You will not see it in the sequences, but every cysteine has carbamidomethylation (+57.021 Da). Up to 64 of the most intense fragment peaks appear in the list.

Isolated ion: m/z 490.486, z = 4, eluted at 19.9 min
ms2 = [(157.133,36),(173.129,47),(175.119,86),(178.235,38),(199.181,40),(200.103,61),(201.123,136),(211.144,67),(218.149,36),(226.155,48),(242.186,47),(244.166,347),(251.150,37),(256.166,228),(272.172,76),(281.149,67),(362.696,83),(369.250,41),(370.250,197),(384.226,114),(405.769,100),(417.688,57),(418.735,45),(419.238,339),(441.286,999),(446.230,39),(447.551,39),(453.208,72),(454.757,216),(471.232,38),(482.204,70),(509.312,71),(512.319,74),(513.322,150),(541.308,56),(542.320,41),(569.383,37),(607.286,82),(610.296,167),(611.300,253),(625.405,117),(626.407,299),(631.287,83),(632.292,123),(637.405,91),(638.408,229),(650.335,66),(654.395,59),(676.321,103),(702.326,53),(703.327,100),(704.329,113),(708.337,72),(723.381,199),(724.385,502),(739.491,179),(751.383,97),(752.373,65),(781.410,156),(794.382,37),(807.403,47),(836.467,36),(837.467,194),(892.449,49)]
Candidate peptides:
1. HLNSHMNALHQGMQANR [90%]
Modifications: none | Elemental formula: C79H127N31O24S2 | Calculated mass: 1957.9112 Da | Explained intensity: 6% | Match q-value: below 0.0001 | Source protein: Glucose-6-phosphate 1-dehydrogenase X (G6pdx, Q00612) | Protein positions: 120-136 | Protein's organism: Mus musculus | Precursor neutral mass: 1957.915 Da
Ions assigned: 175.119: y1, 676.321: y6, 251.150: b2, 417.688: b7++, 453.208: b8++, 447.551: b12+++, 471.232: y4-NH3

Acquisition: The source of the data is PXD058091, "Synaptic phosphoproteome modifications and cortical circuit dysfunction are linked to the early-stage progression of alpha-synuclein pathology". Sample species: Mus musculus. Sample conditions: strain: C57; material: sensorimotor cortex homogenate; treatment: monomeric alpha-synuclein (control); time: 3 months post-injection; extract: phosphopeptide enrichment (PolyMAC). The protease used was trypsin. Data were collected with HCD fragmentation on Orbitrap Fusion Lumos.